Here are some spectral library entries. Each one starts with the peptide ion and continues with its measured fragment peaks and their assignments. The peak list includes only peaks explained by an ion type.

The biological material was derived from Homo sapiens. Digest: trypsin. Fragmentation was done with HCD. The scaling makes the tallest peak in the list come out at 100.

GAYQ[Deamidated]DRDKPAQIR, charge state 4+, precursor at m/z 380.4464
129.066 20 b2+
136.076 100 imm. Y
175.119 32 y1+
265.118 23 internal YQ[Deamidated]-CO
288.202 7 y2+
292.678 38 y5++
293.111 5 internal YQ[Deamidated]
297.156 5 internal PAQ
366.871 8 y9+++
400.228 14 internal RDK
409.887 9 y10+++
416.260 29 y3+
464.238 37 y11+++
487.297 60 y4+
492.288 16 y8++
515.258 28 internal DRDK
549.800 16 y9++
584.349 66 y5+
605.322 6 y10-H2O++
605.820 6 y10-H2O++ isotope
614.327 27 y10++
712.452 7 y6+
Match confidence: confident, 99%

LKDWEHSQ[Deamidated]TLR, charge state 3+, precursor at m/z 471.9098
110.072 18 imm. H
158.092 3 y1-NH3+
175.119 24 y1+
225.161 12 b2-NH3+
242.187 35 b2+
288.203 4 y2+
357.215 10 b3+
371.700 4 y6++
389.251 27 y3+
431.157 8 internal DWE
500.291 3 y4-H2O+
518.295 25 y4+
529.259 5 y8++
568.215 13 internal DWEH
577.768 9 y9-H2O++
578.260 5 y9-NH3++
586.773 48 y9++
605.328 100 y5+
650.822 13 y10++
742.387 46 y6+
853.419 4 y7-H2O+
871.429 24 y7+
Match confidence: confident, 99%

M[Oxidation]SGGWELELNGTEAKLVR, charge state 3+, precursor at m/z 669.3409
159.092 43 imm. W
171.076 16 b2-CH4SO+
175.119 35 y1+
202.083 18 internal SGG
207.080 23 a2+
215.138 27 internal EL-CO
235.075 42 b2+
243.134 27 internal EL
285.197 15 y5-NH3++
387.272 33 y3+
550.822 34 y10++
606.342 25 y11-H2O++
615.351 45 y11++
662.890 24 y12-H2O++
671.891 36 y12++
715.445 68 y6+
736.406 80 y13++
873.509 91 y8+
987.552 100 y9+
1100.645 85 y10+
Match confidence: confident, 99%